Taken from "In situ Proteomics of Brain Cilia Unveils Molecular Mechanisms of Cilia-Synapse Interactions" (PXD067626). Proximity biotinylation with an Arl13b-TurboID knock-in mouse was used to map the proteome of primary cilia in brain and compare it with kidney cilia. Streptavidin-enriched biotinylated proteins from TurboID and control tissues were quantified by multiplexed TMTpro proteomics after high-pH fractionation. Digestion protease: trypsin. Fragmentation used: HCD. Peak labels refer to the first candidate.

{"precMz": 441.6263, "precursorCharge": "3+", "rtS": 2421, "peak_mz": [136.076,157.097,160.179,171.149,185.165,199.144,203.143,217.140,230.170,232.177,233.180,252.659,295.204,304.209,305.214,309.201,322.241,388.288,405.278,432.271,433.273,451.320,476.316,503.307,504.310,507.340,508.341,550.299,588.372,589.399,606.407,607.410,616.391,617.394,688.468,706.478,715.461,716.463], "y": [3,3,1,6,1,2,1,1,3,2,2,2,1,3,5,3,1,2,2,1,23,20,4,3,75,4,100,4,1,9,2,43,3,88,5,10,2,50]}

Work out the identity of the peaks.
ion	m/z
y1 +K(+304.21)	451.32
y2 +G	508.34
y3 +V	607.41
y3^2	304.21
y4 +V	706.48
b1 +(+304.21)-Q	433.27
b2 +A	504.31
b3 +L	617.39
b4 +V	716.46
y4-H2O	688.47
a1	405.28
a2	476.32
a3	589.40
internal VG	157.10
internal VV-CO	171.15
internal VV	199.14
intact tag	305.21

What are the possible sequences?
(+304.21)-QALVVGK(+304.21) (0.99)